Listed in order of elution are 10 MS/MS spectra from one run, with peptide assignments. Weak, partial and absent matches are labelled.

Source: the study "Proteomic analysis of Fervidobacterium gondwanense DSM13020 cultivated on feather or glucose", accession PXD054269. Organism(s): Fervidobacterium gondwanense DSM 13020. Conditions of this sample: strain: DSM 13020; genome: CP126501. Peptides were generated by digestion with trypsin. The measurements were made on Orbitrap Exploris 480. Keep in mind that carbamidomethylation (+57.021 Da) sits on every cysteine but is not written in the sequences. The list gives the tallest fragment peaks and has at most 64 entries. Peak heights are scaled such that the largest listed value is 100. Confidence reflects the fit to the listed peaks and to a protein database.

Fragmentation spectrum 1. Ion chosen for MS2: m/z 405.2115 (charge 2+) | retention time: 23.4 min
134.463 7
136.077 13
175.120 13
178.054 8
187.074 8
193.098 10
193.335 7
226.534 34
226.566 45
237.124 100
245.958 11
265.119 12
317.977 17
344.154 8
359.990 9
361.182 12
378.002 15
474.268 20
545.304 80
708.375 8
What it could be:
1. TYALGER (prob. 0.99)
Peak assignments: 136.077 [immonium Y], 175.120 [y1], 237.124 [a2], 265.119 [b2], 344.154 [y3-NH3], 361.182 [y3], 474.268 [y4], 545.304 [y5], 708.375 [y6]

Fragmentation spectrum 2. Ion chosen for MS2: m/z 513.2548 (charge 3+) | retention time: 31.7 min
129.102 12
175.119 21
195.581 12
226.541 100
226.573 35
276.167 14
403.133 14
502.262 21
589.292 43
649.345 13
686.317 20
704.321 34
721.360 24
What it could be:
1. DGKYVSAIDSPETR (prob. 0.90)
Peak assignments: 175.119 [y1], 276.167 [y2], 502.262 [y4], 589.292 [y5], 686.317 [y6-H2O], 704.321 [y6]

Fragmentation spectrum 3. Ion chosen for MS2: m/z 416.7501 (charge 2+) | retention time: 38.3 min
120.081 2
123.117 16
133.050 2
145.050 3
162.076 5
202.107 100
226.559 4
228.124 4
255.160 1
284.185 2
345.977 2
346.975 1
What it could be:
1. FGPAVITK (prob. 0.60)
Peak assignments: 120.081 [immonium F]

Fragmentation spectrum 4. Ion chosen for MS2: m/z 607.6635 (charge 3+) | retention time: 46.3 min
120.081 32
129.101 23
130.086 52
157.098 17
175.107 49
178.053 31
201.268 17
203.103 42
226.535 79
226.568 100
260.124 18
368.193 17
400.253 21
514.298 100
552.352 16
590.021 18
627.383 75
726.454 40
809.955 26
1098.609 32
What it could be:
1. TTGFSTKADSVVIGGPGVK (prob. 0.90)
Peak assignments: 120.081 [immonium F], 129.101 [y1-H2O], 130.086 [y1-NH3], 157.098 [internal GV], 175.107 [a2], 203.103 [b2], 260.124 [b3], 400.253 [y4], 514.298 [y6], 627.383 [y7], 726.454 [y8], 809.955 [y17 2+], 1098.609 [y12]

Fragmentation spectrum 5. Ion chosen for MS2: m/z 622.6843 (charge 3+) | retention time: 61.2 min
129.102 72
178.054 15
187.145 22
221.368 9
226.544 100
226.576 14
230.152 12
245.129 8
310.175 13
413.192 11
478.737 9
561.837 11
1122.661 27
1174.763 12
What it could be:
1. TKDGTQLPFLKEVVYK (prob. 0.60)
Peak assignments: 129.102 [y1-H2O], 230.152 [b2], 310.175 [y2], 561.837 [y9 2+], 1122.661 [y9]

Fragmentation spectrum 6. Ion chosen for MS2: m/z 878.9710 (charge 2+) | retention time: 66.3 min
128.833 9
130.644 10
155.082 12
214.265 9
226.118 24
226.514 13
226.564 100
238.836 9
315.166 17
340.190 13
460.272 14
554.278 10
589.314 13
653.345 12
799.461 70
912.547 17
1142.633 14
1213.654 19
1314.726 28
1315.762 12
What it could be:
1. ATAAQTATEIPIEVDVK (prob. 0.99)
Peak assignments: 155.082 [b2-H2O], 226.118 [b3-H2O], 315.166 [b4], 460.272 [y4], 589.314 [y5], 799.461 [y7], 912.547 [y8], 1142.633 [y10], 1213.654 [y11], 1314.726 [y12]

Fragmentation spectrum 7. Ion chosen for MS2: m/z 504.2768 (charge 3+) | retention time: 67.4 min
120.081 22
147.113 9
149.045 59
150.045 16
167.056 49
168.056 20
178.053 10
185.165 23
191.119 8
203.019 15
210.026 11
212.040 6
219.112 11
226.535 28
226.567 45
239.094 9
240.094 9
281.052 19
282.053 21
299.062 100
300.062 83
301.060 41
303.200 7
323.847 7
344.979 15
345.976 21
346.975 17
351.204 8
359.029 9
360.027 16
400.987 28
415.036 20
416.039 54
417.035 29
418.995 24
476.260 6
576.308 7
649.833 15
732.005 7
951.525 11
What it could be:
1. VLFAEFEKETGIK (prob. 0.90)
Peak assignments: 120.081 [immonium F], 147.113 [y1], 185.165 [a2], 476.260 [y8 2+], 576.308 [y10 2+], 649.833 [y11 2+], 951.525 [y8]

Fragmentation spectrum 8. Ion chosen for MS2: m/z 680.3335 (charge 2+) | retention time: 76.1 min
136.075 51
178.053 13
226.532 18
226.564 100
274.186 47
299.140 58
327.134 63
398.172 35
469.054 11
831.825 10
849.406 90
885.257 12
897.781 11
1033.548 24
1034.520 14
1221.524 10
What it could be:
1. YYALPFDTDVR (prob. 0.90)
Peak assignments: 136.075 [immonium Y], 274.186 [y2], 299.140 [a2], 327.134 [b2], 398.172 [b3], 849.406 [y7], 1033.548 [y9]

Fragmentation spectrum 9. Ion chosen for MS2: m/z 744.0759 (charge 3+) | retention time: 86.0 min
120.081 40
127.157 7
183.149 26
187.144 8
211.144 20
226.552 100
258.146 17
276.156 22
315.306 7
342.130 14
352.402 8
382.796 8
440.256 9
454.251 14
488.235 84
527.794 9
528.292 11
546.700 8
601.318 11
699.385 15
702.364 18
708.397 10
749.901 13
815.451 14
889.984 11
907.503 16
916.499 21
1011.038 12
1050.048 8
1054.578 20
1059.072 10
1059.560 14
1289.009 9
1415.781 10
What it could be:
1. IPLENRPTVFFTITIPDEK (prob. 0.90)
Peak assignments: 120.081 [immonium F], 183.149 [a2], 211.144 [b2], 258.146 [y2-H2O], 276.156 [y2], 342.130 [internal PDE], 488.235 [y4], 601.318 [y5], 699.385 [b12-H2O 2+], 702.364 [y6], 815.451 [y7], 916.499 [y8], 1059.072 [y18 2+], 1415.781 [b12]

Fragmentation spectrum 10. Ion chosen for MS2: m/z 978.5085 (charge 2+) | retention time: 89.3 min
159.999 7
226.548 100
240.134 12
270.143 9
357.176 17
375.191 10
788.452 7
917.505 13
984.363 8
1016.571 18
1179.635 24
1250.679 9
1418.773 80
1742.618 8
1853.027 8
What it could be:
1. SSLSYPAAYVETIAVGATR (prob. 0.90)
Peak assignments: 240.134 [internal PAA], 270.143 [b3-H2O], 357.176 [b4-H2O], 375.191 [b4], 788.452 [y8], 917.505 [y9], 1016.571 [y10], 1179.635 [y11], 1250.679 [y12], 1418.773 [y14]